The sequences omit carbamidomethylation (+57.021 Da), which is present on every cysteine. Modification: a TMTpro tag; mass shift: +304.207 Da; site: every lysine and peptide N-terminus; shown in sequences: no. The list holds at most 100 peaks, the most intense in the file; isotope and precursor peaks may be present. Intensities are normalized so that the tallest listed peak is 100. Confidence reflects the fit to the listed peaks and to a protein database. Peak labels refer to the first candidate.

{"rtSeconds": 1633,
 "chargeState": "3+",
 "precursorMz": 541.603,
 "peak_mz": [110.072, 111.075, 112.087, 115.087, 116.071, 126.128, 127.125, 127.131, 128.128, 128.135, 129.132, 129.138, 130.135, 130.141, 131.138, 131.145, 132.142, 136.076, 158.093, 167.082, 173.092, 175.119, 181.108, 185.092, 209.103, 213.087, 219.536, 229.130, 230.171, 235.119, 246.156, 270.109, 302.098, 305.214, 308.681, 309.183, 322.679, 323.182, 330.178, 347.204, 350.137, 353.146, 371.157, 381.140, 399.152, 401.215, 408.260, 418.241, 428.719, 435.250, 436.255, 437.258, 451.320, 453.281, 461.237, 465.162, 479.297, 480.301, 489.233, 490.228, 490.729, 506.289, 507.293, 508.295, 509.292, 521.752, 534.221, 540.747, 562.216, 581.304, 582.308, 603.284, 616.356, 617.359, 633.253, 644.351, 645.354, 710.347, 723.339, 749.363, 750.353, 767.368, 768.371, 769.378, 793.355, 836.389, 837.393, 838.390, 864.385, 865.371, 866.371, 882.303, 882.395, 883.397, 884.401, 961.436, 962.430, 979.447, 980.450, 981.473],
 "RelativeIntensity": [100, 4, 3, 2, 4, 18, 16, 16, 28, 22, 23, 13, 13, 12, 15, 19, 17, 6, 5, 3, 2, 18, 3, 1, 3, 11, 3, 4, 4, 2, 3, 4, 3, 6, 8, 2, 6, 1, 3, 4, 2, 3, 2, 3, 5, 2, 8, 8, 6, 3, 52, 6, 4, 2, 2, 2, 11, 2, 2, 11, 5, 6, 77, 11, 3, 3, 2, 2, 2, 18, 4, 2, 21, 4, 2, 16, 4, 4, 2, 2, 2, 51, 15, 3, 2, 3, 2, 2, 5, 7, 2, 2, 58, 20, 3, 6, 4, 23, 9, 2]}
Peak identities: 110.072 -> Imm-H, 111.075 -> Imm-H isotope, 112.087 -> Imm-R-NH3, 126.128 -> reporter, 127.125 -> reporter, 127.131 -> reporter, 128.128 -> reporter, 128.135 -> reporter, 129.132 -> reporter, 129.138 -> reporter, 130.135 -> reporter, 130.141 -> reporter, 131.138 -> reporter, 131.145 -> reporter, 132.142 -> reporter, 136.076 -> Imm-Y, 158.093 -> y1-NH3, 173.092 -> internal-AT, 175.119 -> y1, 181.108 -> internal-AH-CO, 185.092 -> internal-PD-CO, 209.103 -> internal-AH, 213.087 -> internal-PD, 229.130 -> y2-NH3, 235.119 -> internal-HP, 246.156 -> y2, 270.109 -> internal-PDG, 302.098 -> internal-DGE, 305.214 -> tag ion, 322.679 -> b3++, 323.182 -> b3++ isotope, 330.178 -> y3-NH3, 347.204 -> y3, 350.137 -> internal-GEY, 399.152 -> internal-PDGE, 401.215 -> y4-NH3, 408.260 -> a1, 418.241 -> y4, 428.719 -> b5++, 436.255 -> b1, 437.258 -> b1 isotope, 465.162 -> internal-DGEY, 479.297 -> a2, 480.301 -> a2 isotope, 490.228 -> y9++, 490.729 -> y9++ isotope, 507.293 -> b2, 508.295 -> b2 isotope, 521.752 -> b7++, 562.216 -> internal-PDGEY, 581.304 -> y5, 582.308 -> y5 isotope, 603.284 -> b8++, 616.356 -> a3, 617.359 -> a3 isotope, 633.253 -> internal-PDGEYA, 644.351 -> b3, 645.354 -> b3 isotope, 710.347 -> y6, 749.363 -> y7-H2O, 767.368 -> y7, 768.371 -> y7 isotope, 769.378 -> y7 2nd isotope, 864.385 -> y8-H2O, 865.371 -> y8-NH3, 866.371 -> y8-NH3 isotope, 882.395 -> y8, 883.397 -> y8 isotope, 884.401 -> y8 2nd isotope, 961.436 -> y9-H2O, 979.447 -> y9, 980.450 -> y9 isotope
Leading candidate: MAHPDGEYATAR
Reliability: 99%
Molecular formula: C63[13C]7H108N18[15N]2O22S
Calculated mass: 1621.7843 Da
Matched intensity: 92%
Bond coverage: 11 of 11
Observed mass: 1621.787 Da

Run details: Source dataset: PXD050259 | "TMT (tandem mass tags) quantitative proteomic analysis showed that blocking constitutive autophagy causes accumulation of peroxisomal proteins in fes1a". Biological source: Arabidopsis thaliana. Sample details: material: seedlings; medium: MS solid medium. enzyme=trypsin. Which instrument and fragmentation? Q Exactive HF and HCD.